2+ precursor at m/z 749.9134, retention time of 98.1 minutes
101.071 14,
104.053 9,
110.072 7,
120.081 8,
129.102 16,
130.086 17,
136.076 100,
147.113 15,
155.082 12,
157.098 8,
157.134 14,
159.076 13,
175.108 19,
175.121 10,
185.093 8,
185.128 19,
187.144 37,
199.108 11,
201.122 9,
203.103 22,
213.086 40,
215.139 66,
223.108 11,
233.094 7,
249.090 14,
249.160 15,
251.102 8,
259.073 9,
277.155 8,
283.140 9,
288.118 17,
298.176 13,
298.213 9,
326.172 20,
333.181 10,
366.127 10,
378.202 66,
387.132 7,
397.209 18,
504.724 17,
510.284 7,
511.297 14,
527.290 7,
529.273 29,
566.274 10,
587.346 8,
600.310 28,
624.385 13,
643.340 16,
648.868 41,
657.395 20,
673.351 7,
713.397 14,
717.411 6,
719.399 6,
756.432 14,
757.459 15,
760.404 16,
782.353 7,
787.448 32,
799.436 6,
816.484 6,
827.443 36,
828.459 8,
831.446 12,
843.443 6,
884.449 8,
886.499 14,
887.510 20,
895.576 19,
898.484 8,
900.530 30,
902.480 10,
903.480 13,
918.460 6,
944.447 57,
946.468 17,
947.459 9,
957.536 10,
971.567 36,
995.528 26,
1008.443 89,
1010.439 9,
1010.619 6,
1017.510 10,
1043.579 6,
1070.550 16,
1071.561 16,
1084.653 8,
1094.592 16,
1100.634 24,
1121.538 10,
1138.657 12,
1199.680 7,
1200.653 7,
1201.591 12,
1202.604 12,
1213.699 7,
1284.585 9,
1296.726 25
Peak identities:
- y1, 147.113
- y4, 511.297
- y5, 624.385
- y6, 787.448
- y7, 900.530
- y8, 971.567
- y9, 1084.653
- y10, 1199.680
- y11, 1296.726
- y11^2, 648.868
- b2, 203.103
- y1-18, 129.102
- y1-17, 130.086
- b2-18, 185.093
- a2, 175.108
- IAL internal, 298.213
- PDI internal, 326.172
- PDIA internal, 397.209
- PDIALY internal, 673.351
- immonium H, 110.072
- immonium Y, 136.076
Interpretation: TTPDIALYLLNHK [0.99]
PTMs: none; Chemical formula: C69H111N17O20; Precursor error: -4.6 ppm; Intensity explained: 27%; Backbone bonds with an ion: 9 of 12; Measured neutral mass: 1497.812 Da; Residues whose order the peaks leave open: L10-H12
Another precursor seems to contribute: TLYLPETDFPM(+15.99)R (2+, m/z 749.87): b2 215.139, b3 378.202, y4 566.274, y6 782.353, y8 1008.443, y10 1284.585

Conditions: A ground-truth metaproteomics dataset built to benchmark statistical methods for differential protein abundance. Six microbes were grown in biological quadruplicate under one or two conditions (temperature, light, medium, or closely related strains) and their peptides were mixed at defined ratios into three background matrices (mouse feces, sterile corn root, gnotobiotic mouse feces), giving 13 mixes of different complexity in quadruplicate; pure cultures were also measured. Digestion enzyme: trypsin. Acquisition: HCD on Orbitrap Exploris 480.